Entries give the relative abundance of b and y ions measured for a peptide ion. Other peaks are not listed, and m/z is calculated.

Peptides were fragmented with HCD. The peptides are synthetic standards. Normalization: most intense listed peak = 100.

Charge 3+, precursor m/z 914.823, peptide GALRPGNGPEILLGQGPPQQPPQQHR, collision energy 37
129.0659 1 b2
175.1190 15 y1
242.1499 1 b3
312.1779 10 y2
333.1775 7 y5^2+
362.1985 2 b8^2+
381.7039 19 y6^2+
398.2510 14 b4
410.7249 3 b9^2+
440.2365 7 y3
475.2462 13 b10^2+
531.7881 15 b11^2+
558.2889 6 y9^2+
568.2950 3 y4
588.3302 8 b12^2+
606.8152 26 y10^2+
635.3260 2 y11^2+
644.8723 4 b13^2+
665.3478 26 y5
666.3682 11 b7
673.3830 2 b14^2+
723.3896 7 b8
762.4006 100 y6
765.9230 4 b16^2+
820.4424 1 b9
890.4591 13 y7
949.4850 45 b10
1018.5177 7 y8
1062.5691 18 b11
1115.5704 31 y9
1175.6531 16 b12
1212.6232 23 y10
1269.6447 17 y11
1288.7372 8 b13
1345.7587 8 b14
1397.7032 3 y12
1454.7247 12 y13
1473.8173 9 b15
1530.8387 12 b16
1567.8088 4 y14

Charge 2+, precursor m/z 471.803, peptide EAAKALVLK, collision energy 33
147.1128 100 y1
201.0870 24 b2
260.1969 59 y2
272.1241 4 b3
292.6738 1 b6^2+
336.2444 12 y6^2+
342.2080 3 b7^2+
359.2653 17 y3
371.7629 20 y7^2+
400.2191 5 b4
407.2815 30 y8^2+
471.2562 13 b5
472.3493 8 y4
543.3865 53 y5
584.3402 20 b6
671.4814 24 y6
683.4086 20 b7
742.5186 28 y7
796.4927 5 b8
813.5557 4 y8

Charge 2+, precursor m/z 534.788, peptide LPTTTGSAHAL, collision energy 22
132.1019 1 y1
203.1390 5 y2
211.1441 14 b2
312.1918 5 b3
340.1979 3 y3
411.2350 1 y4
413.2395 3 b4
429.7194 5 y9^2+
433.7220 18 b9^2+
469.2405 43 b10^2+
478.2458 100 y10^2+
498.2671 2 y5
514.2871 6 b5
555.2885 12 y6
656.3362 11 y7
757.3839 10 y8
858.4316 26 y9
866.4366 5 b9
955.4843 8 y10

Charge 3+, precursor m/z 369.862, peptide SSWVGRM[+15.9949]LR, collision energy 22
175.0713 12 b2
175.1190 2 y1
288.2030 1 y2
324.6841 12 y5^2+
361.1506 1 b3
374.2184 33 y6^2+
467.2580 100 y7^2+
510.7740 31 y8^2+

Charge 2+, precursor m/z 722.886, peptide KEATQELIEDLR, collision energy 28
175.1190 6 y1
258.1448 6 b2
288.2030 100 y2
329.1819 8 b3
403.2299 7 y3
430.2296 3 b4
508.2746 1 y8^2+
532.2725 10 y4
558.2882 3 b5
558.7984 1 y9^2+
645.3566 10 y5
658.8383 1 y11^2+
687.3308 5 b6
758.4407 13 y6
800.4149 6 b7
887.4833 13 y7
913.4989 6 b8
1015.5419 11 y8
1042.5415 2 b9
1116.5895 13 y9
1157.5685 29 b10
1187.6266 21 y10
1270.6525 1 b11
1316.6692 12 y11

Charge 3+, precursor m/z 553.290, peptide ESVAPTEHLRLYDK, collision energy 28
147.1128 3 y1
217.0819 3 b2
262.1397 2 y2
316.1503 2 b3
472.7693 1 y7^2+
537.2905 2 y8^2+
587.8144 6 y9^2+
636.3408 100 y10^2+
671.8593 35 y11^2+
694.3882 1 y5
721.3936 9 y12^2+
756.3781 1 b13^2+
764.9095 3 y13^2+
807.4723 1 y6
944.5312 2 y7
1073.5739 1 y8
1174.6215 1 y9

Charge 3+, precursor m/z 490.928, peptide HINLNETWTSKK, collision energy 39
147.1128 100 y1
251.1503 100 b2
275.2078 30 y2
362.2398 32 y3
365.1932 70 b3
463.2875 52 y4
478.2773 51 b4
497.2536 11 y8^2+
592.3202 42 b5
649.3668 30 y5
721.3628 28 b6
750.4145 14 y6

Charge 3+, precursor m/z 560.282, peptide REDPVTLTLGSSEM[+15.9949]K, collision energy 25
147.1128 5 y1
294.1482 5 y2
299.1532 2 b5^2+
349.6770 8 b6^2+
384.1838 6 y7^2+
401.1779 7 b3
406.2191 5 b7^2+
423.1908 2 y3
434.7077 4 y8^2+
456.7429 24 b8^2+
491.2497 2 y9^2+
498.2307 7 b4
510.2228 7 y4
513.2849 1 b9^2+
541.7957 3 b10^2+
585.3117 1 b11^2+
597.2549 13 y5
597.2991 26 b5
654.2763 100 y6
698.3468 30 b6
766.8667 1 b14^2+
767.3604 31 y7
811.4308 21 b7
868.4081 22 y8
912.4785 17 b8
981.4921 3 y9
1082.5398 3 y10

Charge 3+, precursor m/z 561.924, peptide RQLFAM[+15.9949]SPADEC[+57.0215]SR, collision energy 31
175.1190 4 y1
262.1510 3 y2
273.1634 6 b4^2+
285.1670 4 b2
308.6819 13 b5^2+
382.1996 17 b6^2+
398.2510 17 b3
417.6742 80 y7^2+
422.1816 11 y3
425.7156 5 b7^2+
461.1902 10 y8^2+
474.2420 1 b8^2+
509.7606 1 b9^2+
545.3195 33 b4
551.2242 27 y4
616.3566 98 b5
666.2512 56 y5
737.2883 51 y6
763.3920 28 b6
834.3411 100 y7
850.4240 31 b7
921.3730 36 y8
1018.5139 1 b9
1068.4084 1 y9
1139.4456 1 y10

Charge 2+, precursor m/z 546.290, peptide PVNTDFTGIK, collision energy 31
147.1128 17 y1
197.1284 58 b2
260.1969 4 y2
311.1714 16 b3
317.2183 10 y3
412.2191 2 b4
418.2660 10 y4
527.2460 5 b5
565.3344 14 y5
674.3144 2 b6
680.3614 11 y6
775.3621 1 b7
781.4091 19 y7
832.3835 3 b8
895.4520 100 y8
994.5204 31 y9

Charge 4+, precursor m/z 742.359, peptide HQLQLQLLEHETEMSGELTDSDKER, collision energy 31
175.1190 27 y1
216.6319 5 y3^2+
254.1373 3 b4^2+
266.1248 48 b2
274.1454 2 y4^2+
304.1616 8 y2
310.6794 4 b5^2+
317.6614 17 y5^2+
374.7086 7 b6^2+
375.1748 13 y6^2+
379.2088 10 b3
425.6987 33 y7^2+
431.2507 5 b7^2+
432.2565 30 y3
482.2407 22 y8^2+
507.2674 17 b4
546.7620 4 y9^2+
547.2834 16 y4
575.2728 7 y10^2+
618.7888 8 y11^2+
620.3515 13 b5
620.8435 9 b10^2+
621.9390 9 y16^3+
634.3155 48 y5
664.9532 2 y17^3+
684.3090 7 y12^2+
685.3647 17 b11^2+
702.6479 2 y18^3+
735.8886 13 b12^2+
740.0318 4 b19^3+
740.3426 5 y19^3+
748.4100 20 b6
748.8303 5 y13^2+
749.3424 67 y6
799.3541 10 y14^2+
800.4099 45 b13^2+
807.3848 2 b21^3+
820.7234 2 y21^3+
850.3901 100 y7
861.4941 19 b7
863.8754 9 y15^2+
865.9302 16 b14^2+
901.1044 5 y23^3+
909.4462 10 b15^2+
931.4396 2 b24^3+
932.4049 14 y16^2+
937.9569 17 b16^2+
963.4742 27 y8
974.5782 7 b8
996.9262 6 y17^2+
1002.4782 35 b17^2+
1053.4683 7 y18^2+
1059.0203 4 b18^2+
1092.5167 4 y9
1103.6207 12 b9
1110.0103 7 y19^2+
1149.5382 10 y10
1167.0575 3 b20^2+
1230.5815 6 y21^2+
1236.5702 10 y11
1294.6108 2 y22^2+
1367.6107 4 y12
1597.7010 3 y14

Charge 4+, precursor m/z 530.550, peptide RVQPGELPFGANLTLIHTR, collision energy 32
175.1190 9 y1
207.1164 6 y3^2+
276.1666 6 y2
384.2354 29 b3
413.2256 17 y3
439.2481 3 b8^2+
447.2542 23 y12^3+
481.2881 5 b4
484.2878 4 y8^2+
519.8063 3 y9^2+
526.3096 19 y4
538.3096 11 b5
548.3171 11 y10^2+
621.8513 13 y11^2+
667.3522 100 b6
670.3777 38 y12^2+
740.4413 23 y6
780.4363 37 b7
853.5254 8 y7
967.5684 8 y8
1038.6055 4 y9
1095.6270 16 y10
1242.6953 5 y11